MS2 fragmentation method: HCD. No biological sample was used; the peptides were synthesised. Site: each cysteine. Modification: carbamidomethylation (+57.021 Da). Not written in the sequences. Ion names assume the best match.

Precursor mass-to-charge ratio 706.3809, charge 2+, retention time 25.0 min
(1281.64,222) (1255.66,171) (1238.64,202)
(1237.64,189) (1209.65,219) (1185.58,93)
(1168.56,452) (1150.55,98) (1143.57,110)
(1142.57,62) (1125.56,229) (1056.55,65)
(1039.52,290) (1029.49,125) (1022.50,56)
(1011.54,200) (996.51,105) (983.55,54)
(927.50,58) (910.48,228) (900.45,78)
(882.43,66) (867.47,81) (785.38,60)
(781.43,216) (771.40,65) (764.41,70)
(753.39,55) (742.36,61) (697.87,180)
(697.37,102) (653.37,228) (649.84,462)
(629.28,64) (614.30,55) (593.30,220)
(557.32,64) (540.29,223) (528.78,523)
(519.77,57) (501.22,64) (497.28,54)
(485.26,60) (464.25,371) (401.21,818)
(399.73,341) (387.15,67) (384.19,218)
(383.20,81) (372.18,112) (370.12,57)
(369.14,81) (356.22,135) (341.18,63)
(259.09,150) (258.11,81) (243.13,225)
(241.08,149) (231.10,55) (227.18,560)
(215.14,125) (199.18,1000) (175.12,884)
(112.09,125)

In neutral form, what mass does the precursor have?
The neutral mass is 1410.747 Da, from (m/z − 1.00728) × 2.

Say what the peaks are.
175.12 -> y1 +R, 401.21 -> y3 +PE, 557.32 -> y4 +R, 399.73 -> y6++ +QL, 927.50 -> y7 +E, 464.25 -> y7++, 1056.55 -> y8 +E, 528.78 -> y8++, 1185.58 -> y9 +E, 593.30 -> y9++, 649.84 -> y10++ +L, 227.18 -> b2 +IL, 356.22 -> b3 +E, 485.26 -> b4 +E, 614.30 -> b5 +E, 742.36 -> b6 +Q, 1011.54 -> b8 +LR, 1237.64 -> b10 +PE, 383.20 -> y3-H2O, 384.19 -> y3-NH3, 540.29 -> y4-NH3, 653.37 -> y5-NH3, 781.43 -> y6-NH3, 910.48 -> y7-NH3, 1039.52 -> y8-NH3, 519.77 -> y8-H2O++, 1168.56 -> y9-NH3, 1281.64 -> y10-NH3, 199.18 -> a2, 983.55 -> a8, 1209.65 -> a10, 697.37 -> precursor-H2O++, 697.87 -> precursor-NH3++, 215.14 -> int. LE-CO, 231.10 -> int. EE-CO, 241.08 -> int. EE-H2O, 243.13 -> int. LE, 258.11 -> int. EQ, 259.09 -> int. EE, 369.14 -> int. EEQ-H2O, 372.18 -> int. LEE, 387.15 -> int. EEQ, 501.22 -> int. LEEE, 112.09 -> immonium R-NH3, 1238.64 -> b10 iso1

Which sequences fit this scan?
1. ILEEEQLRPER, probability 99%

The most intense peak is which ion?
m/z 199.18 corresponds to a2, i.e. the first 2 residues (IL), charge 1+, minus CO.

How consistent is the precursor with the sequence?
That is an error of +0.4 ppm, since the calculated m/z is 706.3806.

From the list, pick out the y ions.
y1, y3, y4, y6, y7, y8, y9 and y10.